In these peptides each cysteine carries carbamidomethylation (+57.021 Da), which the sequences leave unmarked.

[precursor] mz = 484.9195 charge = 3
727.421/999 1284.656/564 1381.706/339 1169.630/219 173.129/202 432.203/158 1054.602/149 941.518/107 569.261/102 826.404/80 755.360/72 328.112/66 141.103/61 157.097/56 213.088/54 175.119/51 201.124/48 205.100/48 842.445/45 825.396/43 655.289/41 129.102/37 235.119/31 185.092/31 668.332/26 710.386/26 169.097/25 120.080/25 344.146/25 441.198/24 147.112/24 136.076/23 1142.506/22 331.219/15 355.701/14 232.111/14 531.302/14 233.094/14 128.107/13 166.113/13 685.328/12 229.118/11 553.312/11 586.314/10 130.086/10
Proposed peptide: APDDLVDPVAERR (confidence 99%)
PTMs: none
Mass error: -0.1 ppm
Cleavages seen: 10 of 12
Protein: Moesin/ezrin/radixin homolog 1 (LOC113501302, A0A7E5WBV4)
Matched peaks:
175.119  y1
331.219  y2
166.113  y2^2+
531.302  y4
727.421  y6
842.445  y7
941.518  y8
1054.602  y9
1169.630  y10
1284.656  y11
1381.706  y12
169.097  b2
710.386  y6-NH3
355.701  y6-NH3^2+
141.103  a2
185.092  internal PD-CO
201.124  internal DL-CO
213.088  internal PD
229.118  internal DL
328.112  internal PDD
344.146  internal DDL
441.198  internal PDDL
553.312  internal PVAER
655.289  internal PDDLVD

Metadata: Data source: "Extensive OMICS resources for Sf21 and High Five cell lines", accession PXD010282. The study's record names Spodoptera frugiperda and Trichoplusia ni. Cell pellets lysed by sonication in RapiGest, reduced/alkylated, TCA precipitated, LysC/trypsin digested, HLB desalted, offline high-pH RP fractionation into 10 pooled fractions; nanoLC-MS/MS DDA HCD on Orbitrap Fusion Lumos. Digestion was done with trypsin. Where isotope peaks gave a fragment's charge, it was converted to its singly charged m/z.